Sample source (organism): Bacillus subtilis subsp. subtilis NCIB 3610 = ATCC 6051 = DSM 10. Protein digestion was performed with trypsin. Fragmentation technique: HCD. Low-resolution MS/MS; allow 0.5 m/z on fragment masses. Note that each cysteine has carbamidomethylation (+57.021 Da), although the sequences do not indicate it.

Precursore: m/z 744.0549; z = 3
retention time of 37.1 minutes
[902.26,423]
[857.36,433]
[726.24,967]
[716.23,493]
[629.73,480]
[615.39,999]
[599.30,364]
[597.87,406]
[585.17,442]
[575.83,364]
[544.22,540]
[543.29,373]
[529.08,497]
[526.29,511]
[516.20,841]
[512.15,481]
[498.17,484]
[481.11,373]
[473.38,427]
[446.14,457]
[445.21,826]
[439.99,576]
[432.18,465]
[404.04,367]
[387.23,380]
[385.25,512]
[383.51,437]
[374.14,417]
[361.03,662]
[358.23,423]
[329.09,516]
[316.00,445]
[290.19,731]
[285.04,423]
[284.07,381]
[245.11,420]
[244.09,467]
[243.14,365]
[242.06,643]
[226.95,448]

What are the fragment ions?
* 290.19 = b3
* 361.03 = b4
* 374.14 = y3
* 432.18 = b5
* 445.21 = y4
* 516.20 = b11^2+
* 526.29 = y5-H2O
* 544.22 = y5
* 615.39 = y6
* 857.36 = y8

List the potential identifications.
  AAFAAADVKDADQVNQAVAQVK: 99%